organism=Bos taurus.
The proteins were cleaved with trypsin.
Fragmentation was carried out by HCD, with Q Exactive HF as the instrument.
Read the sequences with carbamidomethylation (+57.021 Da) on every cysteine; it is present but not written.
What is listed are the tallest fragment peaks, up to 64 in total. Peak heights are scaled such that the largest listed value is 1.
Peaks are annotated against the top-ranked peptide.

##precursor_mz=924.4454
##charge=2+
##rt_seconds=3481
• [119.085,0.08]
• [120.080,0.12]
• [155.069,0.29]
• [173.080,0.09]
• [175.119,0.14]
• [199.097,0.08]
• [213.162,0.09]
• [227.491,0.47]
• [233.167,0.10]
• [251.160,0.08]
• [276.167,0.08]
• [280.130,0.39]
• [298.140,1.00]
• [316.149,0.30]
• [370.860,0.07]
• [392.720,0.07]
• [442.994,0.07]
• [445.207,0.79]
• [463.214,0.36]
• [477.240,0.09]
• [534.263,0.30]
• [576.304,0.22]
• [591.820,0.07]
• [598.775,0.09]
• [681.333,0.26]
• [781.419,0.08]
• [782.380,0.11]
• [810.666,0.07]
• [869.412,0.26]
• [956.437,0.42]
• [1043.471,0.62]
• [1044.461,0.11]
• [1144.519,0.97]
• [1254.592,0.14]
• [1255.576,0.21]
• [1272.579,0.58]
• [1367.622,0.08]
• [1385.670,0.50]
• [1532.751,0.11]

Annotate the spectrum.
y1 = 175.119; y2 = 276.167; y5 = 477.240; y6 = 534.263; y7 = 681.333; y8 = 782.380; y9 = 869.412; y10 = 956.437; y11 = 1043.471; y12 = 1144.519; y13 = 1272.579; y14 = 1385.670; y15 = 1532.751; b3 = 316.149; b4 = 463.214; b5 = 576.304; y13-H2O = 1254.592; y13-NH3 = 1255.576; b3-H2O = 298.140; b4-H2O = 445.207; imm. F = 120.080

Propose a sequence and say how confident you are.
(+42.01)-ATTFLQTSSSTFGGGSTR - 0.99

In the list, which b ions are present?
b3, b4 and b5.

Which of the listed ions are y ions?
y1, y2, y5, y6, y7, y8, y9, y10, y11, y12, y13, y14 and y15.